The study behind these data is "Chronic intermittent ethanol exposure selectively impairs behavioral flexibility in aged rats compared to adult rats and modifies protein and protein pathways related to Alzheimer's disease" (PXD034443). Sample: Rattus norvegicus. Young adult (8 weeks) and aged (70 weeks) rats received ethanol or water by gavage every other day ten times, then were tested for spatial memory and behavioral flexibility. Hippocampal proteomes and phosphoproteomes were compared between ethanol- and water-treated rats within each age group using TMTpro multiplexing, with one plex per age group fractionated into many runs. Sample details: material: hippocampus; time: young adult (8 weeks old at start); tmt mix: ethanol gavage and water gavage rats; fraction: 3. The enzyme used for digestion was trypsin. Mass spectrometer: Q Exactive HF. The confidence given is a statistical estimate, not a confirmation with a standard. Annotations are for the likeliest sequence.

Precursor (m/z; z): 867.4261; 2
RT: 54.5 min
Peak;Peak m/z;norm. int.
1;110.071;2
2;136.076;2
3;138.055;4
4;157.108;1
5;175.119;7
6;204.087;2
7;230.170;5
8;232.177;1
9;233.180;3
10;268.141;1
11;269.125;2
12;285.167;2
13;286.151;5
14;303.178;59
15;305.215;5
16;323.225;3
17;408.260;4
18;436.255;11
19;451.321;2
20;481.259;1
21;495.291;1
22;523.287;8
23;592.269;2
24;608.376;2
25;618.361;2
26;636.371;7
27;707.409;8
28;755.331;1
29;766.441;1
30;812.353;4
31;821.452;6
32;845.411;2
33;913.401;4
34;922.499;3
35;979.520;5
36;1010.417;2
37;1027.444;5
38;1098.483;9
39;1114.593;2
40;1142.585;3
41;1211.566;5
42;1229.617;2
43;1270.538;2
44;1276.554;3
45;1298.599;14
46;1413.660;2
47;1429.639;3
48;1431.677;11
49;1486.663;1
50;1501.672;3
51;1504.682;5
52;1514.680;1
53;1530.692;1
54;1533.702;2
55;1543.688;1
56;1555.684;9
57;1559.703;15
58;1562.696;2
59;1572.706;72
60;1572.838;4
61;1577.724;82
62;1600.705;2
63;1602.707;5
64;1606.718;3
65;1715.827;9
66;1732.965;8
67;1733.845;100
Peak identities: 136.076: imm(Y), 157.108: y1-H2O+, 175.119: y1+, 285.167: y2-H2O+, 286.151: y2-NH3+, 303.178: y2+, 305.215: cleaved tag, 408.260: a1+, 436.255: b1+, 495.291: a2+, 523.287: b2+, 592.269: y5+, 608.376: a3+, 618.361: b3-H2O+, 636.371: b3+, 707.409: b4+, 755.331: y6+, 812.353: y7+, 821.452: b5+, 913.401: y8+, 922.499: b6+, 979.520: b7+, 1010.417: y9-NH3+, 1027.444: y9+, 1098.483: y10+, 1114.593: a8+, 1142.585: b8+, 1211.566: y11+, 1229.617: b9+, 1298.599: y12+, 1413.660: b11-H2O+, 1431.677: b11+, 1733.845: precursor+
What it could be:
1) [TMTpro]-MSLANTGYSSDQR (99%)
Calculated mass: 1732.8375 Da | Intensity explained: 54% | Bonds covered: 11 of 12 | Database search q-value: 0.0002 | Protein: Ras-specific guanine nucleotide-releasing factor 1 (Rasgrf1, P28818) | Species: Rattus norvegicus